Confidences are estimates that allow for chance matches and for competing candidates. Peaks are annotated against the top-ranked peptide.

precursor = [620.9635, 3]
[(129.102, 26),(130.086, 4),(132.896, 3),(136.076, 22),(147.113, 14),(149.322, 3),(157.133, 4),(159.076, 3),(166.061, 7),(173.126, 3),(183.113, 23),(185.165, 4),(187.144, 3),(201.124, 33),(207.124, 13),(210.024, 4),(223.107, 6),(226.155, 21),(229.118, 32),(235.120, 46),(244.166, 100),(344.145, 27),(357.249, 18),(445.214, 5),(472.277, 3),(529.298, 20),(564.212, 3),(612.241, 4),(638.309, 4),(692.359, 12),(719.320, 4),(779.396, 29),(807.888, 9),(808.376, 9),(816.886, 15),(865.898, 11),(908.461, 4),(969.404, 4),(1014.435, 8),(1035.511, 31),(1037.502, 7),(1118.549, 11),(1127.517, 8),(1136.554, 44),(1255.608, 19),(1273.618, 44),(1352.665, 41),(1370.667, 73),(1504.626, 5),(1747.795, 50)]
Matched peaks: {"147.113": "y1 +K", "244.166": "y2 +P", "357.249": "y3 +L", "472.277": "y4 +D", "529.298": "y5 +G", "692.359": "y6 +Y", "779.396": "y7 +S", "1035.511": "y10 +GAQ", "1136.554": "y11 +T", "1273.618": "y12 +H", "1370.667": "y13 +P", "816.886": "y15++ +DF", "1747.795": "y16 +D", "229.118": "b2 +LD", "344.145": "b3 +D", "1504.626": "b14", "129.102": "y1-H2O", "130.086": "y1-NH3", "226.155": "y2-H2O", "1118.549": "y11-H2O", "1255.608": "y12-H2O", "1352.665": "y13-H2O", "807.888": "y15-H2O++", "201.124": "a2", "159.076": "int. TG", "207.124": "int. PH-CO", "235.120": "int. PH", "136.076": "immonium Y"}
Hits:
1) LDDFPHTGAQSYGDLPK, probability 0.99
Calculated mass: 1859.8690 Da
Mass error: -0.2 ppm
Backbone bonds with an ion: 14 of 16
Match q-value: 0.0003
Measured neutral mass: 1859.869 Da
Residues whose order the peaks leave open: G8-Q10

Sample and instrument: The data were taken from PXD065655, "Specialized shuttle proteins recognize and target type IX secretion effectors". Sample from Flavobacterium johnsoniae. Sample conditions: strain: CJ1827 (streptomycin-resistant derivative of ATCC 17061); material: cell lysate; medium: Casitone Yeast Extract (CYE); extract: anti-GFP co-immunoprecipitation after DSSO cross-linking. Digestion protease: trypsin. Recorded on Q Exactive Plus. Fragment m/z values are singly charged equivalents where a charge could be assigned, and as recorded otherwise.